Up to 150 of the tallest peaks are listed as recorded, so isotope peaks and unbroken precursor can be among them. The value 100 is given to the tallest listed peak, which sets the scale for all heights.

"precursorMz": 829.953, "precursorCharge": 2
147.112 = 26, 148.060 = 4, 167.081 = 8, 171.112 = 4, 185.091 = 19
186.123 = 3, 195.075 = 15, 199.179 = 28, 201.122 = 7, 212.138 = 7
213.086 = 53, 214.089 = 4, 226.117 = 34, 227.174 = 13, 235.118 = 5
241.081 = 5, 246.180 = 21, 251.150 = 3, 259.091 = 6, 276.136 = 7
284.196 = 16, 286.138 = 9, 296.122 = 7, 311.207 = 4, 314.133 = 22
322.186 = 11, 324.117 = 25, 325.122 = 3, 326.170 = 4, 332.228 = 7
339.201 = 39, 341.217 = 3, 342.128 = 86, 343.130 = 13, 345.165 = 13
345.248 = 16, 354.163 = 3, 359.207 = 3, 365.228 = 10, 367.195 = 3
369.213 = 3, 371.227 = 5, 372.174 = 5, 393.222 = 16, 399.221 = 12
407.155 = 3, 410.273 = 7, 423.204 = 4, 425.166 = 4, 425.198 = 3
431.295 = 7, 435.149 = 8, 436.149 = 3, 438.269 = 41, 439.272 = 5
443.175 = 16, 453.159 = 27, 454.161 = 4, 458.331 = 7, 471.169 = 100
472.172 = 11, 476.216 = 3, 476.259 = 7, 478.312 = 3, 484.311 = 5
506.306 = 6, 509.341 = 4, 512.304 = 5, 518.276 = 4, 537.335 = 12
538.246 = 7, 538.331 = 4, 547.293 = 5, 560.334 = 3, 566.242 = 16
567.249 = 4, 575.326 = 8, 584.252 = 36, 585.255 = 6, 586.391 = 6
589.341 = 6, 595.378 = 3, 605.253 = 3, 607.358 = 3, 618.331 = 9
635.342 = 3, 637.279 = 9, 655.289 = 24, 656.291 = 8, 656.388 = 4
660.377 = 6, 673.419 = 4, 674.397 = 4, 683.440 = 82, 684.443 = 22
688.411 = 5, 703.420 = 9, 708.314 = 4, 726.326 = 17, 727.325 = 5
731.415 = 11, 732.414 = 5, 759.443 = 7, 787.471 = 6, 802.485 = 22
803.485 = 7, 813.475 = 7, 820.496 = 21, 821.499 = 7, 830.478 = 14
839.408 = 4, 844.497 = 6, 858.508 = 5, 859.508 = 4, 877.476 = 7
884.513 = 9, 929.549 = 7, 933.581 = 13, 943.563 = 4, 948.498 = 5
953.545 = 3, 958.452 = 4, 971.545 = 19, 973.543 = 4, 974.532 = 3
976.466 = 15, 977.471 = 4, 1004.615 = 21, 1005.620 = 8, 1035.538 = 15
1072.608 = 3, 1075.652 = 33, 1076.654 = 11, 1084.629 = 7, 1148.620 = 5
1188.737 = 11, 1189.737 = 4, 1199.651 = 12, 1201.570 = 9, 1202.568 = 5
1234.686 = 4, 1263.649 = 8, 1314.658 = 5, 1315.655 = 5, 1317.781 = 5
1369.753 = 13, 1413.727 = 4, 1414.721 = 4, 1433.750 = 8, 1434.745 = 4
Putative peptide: [+26.0157]-EGEELAALHPQIVVK - 85%
Mods: an acetaldehyde adduct on the N-terminus; Calculated monoisotopic mass: 1657.9039 Da; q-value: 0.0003; Species: Flavobacterium johnsoniae; Neutral mass: 1657.891 Da; Order not fixed by the main ion series: E1-G2
Fragment assignments:
471.169: b4
342.128: b3
683.440: y6
213.086: b2
438.269: internal PQIV
339.201: internal PQI
584.252: b5
226.117: internal PQ
1075.652: y10
453.159: b4-H2O
147.112: y1
324.117: b3-H2O
655.289: b6
684.443: y6 isotope
314.133: a3
820.496: y7
246.180: y2
1004.615: y9
185.091: a2
726.326: b7
345.248: y3
393.222: internal AALH
566.242: b5-H2O
443.175: a4
195.075: b2-H2O
976.466: b9
933.581: y8
343.130: b3 isotope
537.335: internal PQIVV
1076.654: y10 isotope
1188.737: y11
472.172: b4 isotope
322.186: internal ALH
1201.570: b11
637.279: b6-H2O
656.291: b6 isotope
1005.620: y9 isotope
476.259: internal LHPQ
458.331: y4
821.499: y7 isotope
259.091: internal EE
585.255: b5 isotope
586.391: y5
439.272: internal PQIV isotope
1315.655: b12 isotope
1317.781: y12
1314.658: b12
235.118: internal HP
372.174: internal EEL
727.325: b7 isotope
241.081: internal EE-H2O
1202.568: b11 isotope
1413.727: b13
214.089: b2 isotope
1189.737: y11 isotope
708.314: b7-H2O
958.452: b9-H2O
454.161: b4-H2O isotope
839.408: b8
538.331: y10 2+
1414.721: b13 isotope
977.471: b9 isotope
567.249: b5-H2O isotope
354.163: internal EEL-H2O
251.150: internal LH
325.122: b3-H2O isotope
341.217: internal QIV

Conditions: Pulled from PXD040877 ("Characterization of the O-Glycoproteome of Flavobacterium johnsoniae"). The specimen is from Flavobacterium johnsoniae UW101. Sample details: strain: UW101; material: soluble fraction; extract: SDS-PAGE gel bands, trypsin digest. Protease for the digest: trypsin. The measurements were made on Orbitrap Fusion Lumos.